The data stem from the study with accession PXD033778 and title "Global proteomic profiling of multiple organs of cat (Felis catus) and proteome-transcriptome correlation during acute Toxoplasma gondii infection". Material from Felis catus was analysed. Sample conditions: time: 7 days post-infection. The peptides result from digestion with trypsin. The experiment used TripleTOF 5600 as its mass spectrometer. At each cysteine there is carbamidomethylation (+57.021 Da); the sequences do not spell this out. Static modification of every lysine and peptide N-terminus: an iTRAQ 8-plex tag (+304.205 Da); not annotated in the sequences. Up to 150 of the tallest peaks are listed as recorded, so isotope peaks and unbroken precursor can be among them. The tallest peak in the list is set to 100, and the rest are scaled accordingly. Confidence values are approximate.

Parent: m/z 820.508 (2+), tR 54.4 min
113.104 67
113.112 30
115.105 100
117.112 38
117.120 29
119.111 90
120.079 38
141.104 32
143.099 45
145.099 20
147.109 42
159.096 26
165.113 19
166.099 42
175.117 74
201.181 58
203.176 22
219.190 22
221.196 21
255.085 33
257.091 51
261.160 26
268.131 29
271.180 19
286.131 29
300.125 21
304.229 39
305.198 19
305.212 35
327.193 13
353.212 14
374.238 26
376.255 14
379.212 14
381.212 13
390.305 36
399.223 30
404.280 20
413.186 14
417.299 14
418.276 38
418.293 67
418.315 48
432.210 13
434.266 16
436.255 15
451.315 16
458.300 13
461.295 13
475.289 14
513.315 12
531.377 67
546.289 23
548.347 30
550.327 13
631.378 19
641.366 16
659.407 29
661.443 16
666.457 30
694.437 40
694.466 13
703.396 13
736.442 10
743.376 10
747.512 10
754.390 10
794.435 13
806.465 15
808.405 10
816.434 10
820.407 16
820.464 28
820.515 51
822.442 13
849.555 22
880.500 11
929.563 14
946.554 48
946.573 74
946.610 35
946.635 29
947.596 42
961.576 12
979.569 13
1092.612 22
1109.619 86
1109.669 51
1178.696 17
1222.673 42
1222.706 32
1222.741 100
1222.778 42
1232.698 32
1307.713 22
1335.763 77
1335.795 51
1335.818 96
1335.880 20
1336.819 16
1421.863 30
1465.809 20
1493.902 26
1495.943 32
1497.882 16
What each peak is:
175.117 y1+ +R
548.347 y4+ +FLL
661.443 y5+ +L
946.573 y8+ +PST
1109.619 y9+ +Y
1222.706 y10+ +L
418.293 b1+ +I
531.377 b2+ +L
694.437 b3+ +Y
979.569 b6+ +PST
1092.612 y9-NH3+
390.305 a1+
374.238 LFL internal
399.223 PSTL internal
475.289 TLFL internal
546.289 PSTLF internal
305.212 intact tag
113.104 reporter
113.112 reporter
115.105 reporter
117.112 reporter
117.120 reporter
119.111 reporter
Proposed sequence: ILYPSTLFLLR (confidence 0.99)
Modified residues: only the fixed ones; Molecular formula: C73[13C]7H130N17[15N]O18; Theoretical neutral mass: 1639.0016 Da; Intensity explained: 32%; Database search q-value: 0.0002; Protein's organism: Felis catus